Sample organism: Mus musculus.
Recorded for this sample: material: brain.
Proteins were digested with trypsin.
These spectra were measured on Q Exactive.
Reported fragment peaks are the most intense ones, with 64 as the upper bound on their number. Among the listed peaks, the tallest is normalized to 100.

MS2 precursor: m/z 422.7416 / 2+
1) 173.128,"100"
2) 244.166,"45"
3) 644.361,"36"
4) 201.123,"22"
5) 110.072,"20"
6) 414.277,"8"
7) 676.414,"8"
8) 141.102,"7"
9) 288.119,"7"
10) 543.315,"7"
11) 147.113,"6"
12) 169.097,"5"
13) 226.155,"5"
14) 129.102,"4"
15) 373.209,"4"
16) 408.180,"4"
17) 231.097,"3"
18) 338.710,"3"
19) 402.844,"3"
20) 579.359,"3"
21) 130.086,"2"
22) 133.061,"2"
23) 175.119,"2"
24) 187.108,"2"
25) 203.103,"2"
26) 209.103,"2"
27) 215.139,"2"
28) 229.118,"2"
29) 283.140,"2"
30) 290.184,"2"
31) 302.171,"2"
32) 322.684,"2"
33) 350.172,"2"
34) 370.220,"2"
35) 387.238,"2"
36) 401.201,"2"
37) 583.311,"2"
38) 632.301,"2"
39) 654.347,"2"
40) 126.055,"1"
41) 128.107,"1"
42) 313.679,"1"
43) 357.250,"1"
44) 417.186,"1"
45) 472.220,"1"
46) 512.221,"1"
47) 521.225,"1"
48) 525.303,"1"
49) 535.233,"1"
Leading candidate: SLTEGLPK 99%
Modified residues: none
Chemical formula: C37H65N9O13
Calculated mass: 843.4702 Da
Precursor mass error: -1.8 ppm
Cleavages seen: 5 of 7
Taxon: Mus musculus
Peptide ends: one end was not made by the enzyme
Order not shown by the fragments: S1-L2, E4-G5
Peaks accounted for: 147.11 (y1) | 244.17 (y2) | 357.25 (y3) | 543.32 (y5) | 644.36 (y6) | 322.68 (y6 2+) | 201.12 (b2) | 302.17 (b3) | 129.10 (y1-H2O) | 130.09 (y1-NH3) | 226.16 (y2-H2O) | 525.30 (y5-H2O) | 313.68 (y6-H2O 2+) | 370.22 (y7-H2O 2+) | 583.31 (b6-H2O) | 173.13 (a2) | 203.10 (TE-CO internal) | 215.14 (LT internal) | 231.10 (TE internal) | 288.12 (TEG internal) | 401.20 (LTEG internal)